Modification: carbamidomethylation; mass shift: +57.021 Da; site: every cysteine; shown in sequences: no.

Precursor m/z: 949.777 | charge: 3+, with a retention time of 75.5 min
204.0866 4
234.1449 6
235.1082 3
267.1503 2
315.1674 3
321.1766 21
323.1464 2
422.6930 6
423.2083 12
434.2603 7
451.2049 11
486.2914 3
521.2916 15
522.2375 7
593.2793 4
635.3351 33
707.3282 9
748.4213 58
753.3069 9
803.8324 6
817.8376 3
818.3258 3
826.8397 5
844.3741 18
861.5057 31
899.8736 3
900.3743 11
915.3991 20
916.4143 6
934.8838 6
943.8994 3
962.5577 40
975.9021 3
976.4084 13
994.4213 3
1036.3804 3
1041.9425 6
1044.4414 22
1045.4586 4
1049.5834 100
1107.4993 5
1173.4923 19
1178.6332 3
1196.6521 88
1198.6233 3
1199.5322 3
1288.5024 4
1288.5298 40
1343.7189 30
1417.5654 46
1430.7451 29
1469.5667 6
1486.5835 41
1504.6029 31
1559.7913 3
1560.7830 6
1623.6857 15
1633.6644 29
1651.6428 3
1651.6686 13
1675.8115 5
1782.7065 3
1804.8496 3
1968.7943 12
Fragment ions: y2 +SK (234.14) | y3 +S (321.18) | y4 +L (434.26) | y5 +S (521.29) | y6 +N (635.34) | y7 +L (748.42) | y8 +I (861.51) | y9 +T (962.56) | y10 +S (1049.58) | y11 +F (1196.65) | y12 +F (1343.72) | y13 +S (1430.75) | y14 +E (1559.79) | b5 (451.20) | b6 +A (522.24) | b7 +A (593.28) | b8 +N (707.33) | b9 +H (844.37) | b9++ (422.69) | b12 +AEE (1173.49) | b13 +D (1288.53) | b14 +E (1417.57) | b15 +S (1504.60) | b16 +F (1651.67) | b17++ +F (899.87) | y11-H2O (1178.63) | b15-H2O (1486.58) | b16-H2O (1633.66) | b18-NH3++ (934.88) | b19-H2O (1968.79) | b20-NH3++ (1041.94) | a5 (423.21) | a16 (1623.69) | SF internal (235.11) | LNS internal (315.17) | ANH internal (323.15)
Leading candidate: GAANHAANHAEEDESFFSTILNSLSSK
Assignment confidence: 0.99
Could also be: n/a
Modifications: none; Molecular formula: C121H183N35O45; Monoisotopic mass: 2846.3107 Da; Bond coverage: 19 of 26; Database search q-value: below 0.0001; Protein's organism: Sordaria macrospora; Precursor neutral mass: 2846.309 Da

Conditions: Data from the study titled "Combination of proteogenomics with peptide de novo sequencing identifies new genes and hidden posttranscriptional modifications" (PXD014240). Species: Sordaria macrospora. Experimental condition: strain: R19027 (wild type); genotype: wild type; genome: PRJNA391581; material: mycelium; time: 7 days; medium: BMM liquid medium; method: trypsin digestion, pH 8. Peptides were produced with trypsin as the protease.